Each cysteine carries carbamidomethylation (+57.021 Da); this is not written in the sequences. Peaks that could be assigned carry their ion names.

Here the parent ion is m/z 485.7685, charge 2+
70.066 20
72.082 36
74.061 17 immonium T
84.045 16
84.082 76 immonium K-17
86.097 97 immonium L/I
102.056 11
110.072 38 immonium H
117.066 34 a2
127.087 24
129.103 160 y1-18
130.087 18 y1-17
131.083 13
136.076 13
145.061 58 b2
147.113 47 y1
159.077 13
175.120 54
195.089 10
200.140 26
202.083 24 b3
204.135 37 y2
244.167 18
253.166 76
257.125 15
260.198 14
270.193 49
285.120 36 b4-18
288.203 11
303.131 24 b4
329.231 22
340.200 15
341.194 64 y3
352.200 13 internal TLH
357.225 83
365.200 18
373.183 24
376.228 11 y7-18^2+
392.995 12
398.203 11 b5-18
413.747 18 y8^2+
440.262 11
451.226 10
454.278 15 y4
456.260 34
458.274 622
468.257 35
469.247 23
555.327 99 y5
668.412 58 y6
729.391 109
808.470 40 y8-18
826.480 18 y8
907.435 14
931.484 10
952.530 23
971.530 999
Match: SGGTITLHGK (prob. 99%)
Modifications: none; Formula: C41H71N13O14; Calculated monoisotopic mass: 969.5243 Da; Share of listed intensity explained: 29%; Backbone bonds with an ion: 8 of 9; Protein: Ribose/galactose/methyl galactoside import ATP-binding protein (mglA, A0A7H8UES5); Location: 316-325; Taxon: Enterobacter cloacae; Residues the ladder does not order: S1-G2

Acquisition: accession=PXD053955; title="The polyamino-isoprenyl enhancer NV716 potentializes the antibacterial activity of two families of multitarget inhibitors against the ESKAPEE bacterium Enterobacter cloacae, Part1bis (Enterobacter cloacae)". Biological source: Enterobacter cloacae. Conditions of this sample: strain: ATCC 23355; material: cell lysate; extract: streptavidin enrichment of click-labelled proteins. Proteins were digested with trypsin. Instrument | Q Exactive Plus. These are deconvoluted peaks, so an ion of higher charge, the precursor included, can appear at its 1+ m/z.